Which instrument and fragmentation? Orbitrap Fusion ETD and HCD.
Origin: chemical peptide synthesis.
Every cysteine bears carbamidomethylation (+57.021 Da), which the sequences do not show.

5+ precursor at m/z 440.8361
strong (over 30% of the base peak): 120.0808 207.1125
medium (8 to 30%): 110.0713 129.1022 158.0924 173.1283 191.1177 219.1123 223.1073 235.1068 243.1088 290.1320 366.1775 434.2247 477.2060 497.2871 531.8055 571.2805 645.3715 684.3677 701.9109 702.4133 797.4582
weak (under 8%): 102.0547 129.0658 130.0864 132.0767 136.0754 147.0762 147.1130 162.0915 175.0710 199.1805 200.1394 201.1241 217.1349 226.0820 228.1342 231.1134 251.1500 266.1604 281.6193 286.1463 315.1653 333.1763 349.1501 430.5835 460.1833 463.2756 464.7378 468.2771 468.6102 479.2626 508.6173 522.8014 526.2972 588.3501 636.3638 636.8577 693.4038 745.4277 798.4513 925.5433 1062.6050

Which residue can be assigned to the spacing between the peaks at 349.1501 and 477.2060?
The residue mass of glutamine (Q) is 128.0586, which matches the gap of 128.0559.

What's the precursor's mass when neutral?
In daltons, 2199.144, from (m/z − 1.00728) × 5.

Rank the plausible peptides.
{"SFNQFSSLNIHKIIHTGEK": "99%"}

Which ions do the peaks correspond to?
  147.1130 y1
  333.1763 y3
  434.2247 y4
  571.2805 y5
  286.1463 y5(2+)
  684.3677 y6
  797.4582 y7
  925.5433 y8
  463.2756 y8(2+)
  1062.6050 y9
  531.8055 y9(2+)
  588.3501 y10(2+)
  645.3715 y11(2+)
  430.5835 y11(3+)
  701.9109 y12(2+)
  468.2771 y12(3+)
  745.4277 y13(2+)
  497.2871 y13(3+)
  526.2972 y14(3+)
  235.1068 b2
  349.1501 b3
  477.2060 b4
  129.1022 y1-H2O
  130.0864 y1-NH3
  315.1653 y3-H2O
  522.8014 y9-H2O(2+)
  636.3638 y11-H2O(2+)
  636.8577 y11-NH3(2+)
  693.4038 y12-NH3(2+)
  460.1833 b4-NH3
  207.1125 a2
  147.0762 internal SS-CO
  173.1283 internal SL-CO
  175.0710 internal SS
  200.1394 internal LN-CO
  201.1241 internal SL
  228.1342 internal LN
  243.1088 internal NQ
  251.1500 internal IH
  266.1604 internal HK
  102.0547 E immonium
  110.0713 H immonium
  120.0808 F immonium
  468.6102 y12(3+) 13C
  702.4133 y12(2+) 13C
  798.4513 y7 13C

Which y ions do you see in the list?
y1, y3, y4, y5, y6, y7, y8, y9, y10, y11, y12, y13 and y14.